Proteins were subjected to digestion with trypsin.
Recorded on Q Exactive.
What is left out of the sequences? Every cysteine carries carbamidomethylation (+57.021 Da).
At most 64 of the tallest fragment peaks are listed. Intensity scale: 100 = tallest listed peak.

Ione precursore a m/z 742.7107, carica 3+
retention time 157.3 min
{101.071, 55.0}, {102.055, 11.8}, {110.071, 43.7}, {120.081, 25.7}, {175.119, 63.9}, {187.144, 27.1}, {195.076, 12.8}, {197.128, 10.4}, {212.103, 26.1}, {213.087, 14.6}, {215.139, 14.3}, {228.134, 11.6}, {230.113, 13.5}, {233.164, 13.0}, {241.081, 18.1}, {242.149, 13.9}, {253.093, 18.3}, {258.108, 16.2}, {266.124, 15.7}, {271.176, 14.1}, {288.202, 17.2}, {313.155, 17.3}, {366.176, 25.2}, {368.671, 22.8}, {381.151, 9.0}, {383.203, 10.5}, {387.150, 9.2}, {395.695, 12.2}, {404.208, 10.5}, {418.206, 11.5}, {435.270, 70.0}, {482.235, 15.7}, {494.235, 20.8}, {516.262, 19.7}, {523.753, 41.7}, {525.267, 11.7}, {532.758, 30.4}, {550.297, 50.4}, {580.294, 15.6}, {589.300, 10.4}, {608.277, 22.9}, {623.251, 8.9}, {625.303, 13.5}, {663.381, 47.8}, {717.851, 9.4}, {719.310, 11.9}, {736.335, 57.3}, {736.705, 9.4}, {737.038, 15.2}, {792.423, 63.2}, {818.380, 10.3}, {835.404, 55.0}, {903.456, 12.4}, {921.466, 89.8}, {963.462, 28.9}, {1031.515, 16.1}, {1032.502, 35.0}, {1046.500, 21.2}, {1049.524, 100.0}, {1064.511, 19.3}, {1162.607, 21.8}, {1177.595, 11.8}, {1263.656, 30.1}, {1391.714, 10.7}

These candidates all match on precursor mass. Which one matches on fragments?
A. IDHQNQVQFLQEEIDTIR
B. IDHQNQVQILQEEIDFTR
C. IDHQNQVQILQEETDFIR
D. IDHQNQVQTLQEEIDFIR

Best fit: D

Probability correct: 99%
Explained peaks: {"101.071": "imm(Q)", "102.055": "imm(E)", "110.071": "imm(H)", "120.081": "imm(F)", "175.119": "y1", "187.144": "internal-TL-CO", "197.128": "internal-TL-H2O", "212.103": "internal-QT-H2O", "215.139": "internal-TL", "228.134": "internal-QV", "230.113": "internal-QT", "242.149": "internal-LQ", "253.093": "internal-DH", "258.108": "internal-QE", "266.124": "internal-HQ", "271.176": "y2-NH3", "288.202": "y2", "366.176": "b3", "368.671": "b6(2+)", "381.151": "internal-DHQ", "387.150": "internal-QEE", "418.206": "b7(2+)", "435.270": "y3", "482.235": "b8(2+)", "494.235": "b4", "516.262": "y8-H2O(2+)", "523.753": "b9-H2O(2+)", "525.267": "y8(2+)", "532.758": "b9(2+)", "550.297": "y4", "580.294": "b10-H2O(2+)", "589.300": "b10(2+)", "608.277": "b5", "663.381": "y5", "717.851": "b12(2+)", "719.310": "b6-NH3", "736.335": "b6", "736.705": "precursor-H2O(3+)", "737.038": "precursor-NH3(3+)", "792.423": "y6", "818.380": "b7-NH3", "835.404": "b7", "903.456": "y7-H2O", "921.466": "y7", "963.462": "b8", "1031.515": "y8-H2O", "1032.502": "y8-NH3", "1046.500": "b9-H2O", "1049.524": "y8", "1064.511": "b9", "1162.607": "y9", "1177.595": "b10", "1263.656": "y10", "1391.714": "y11"}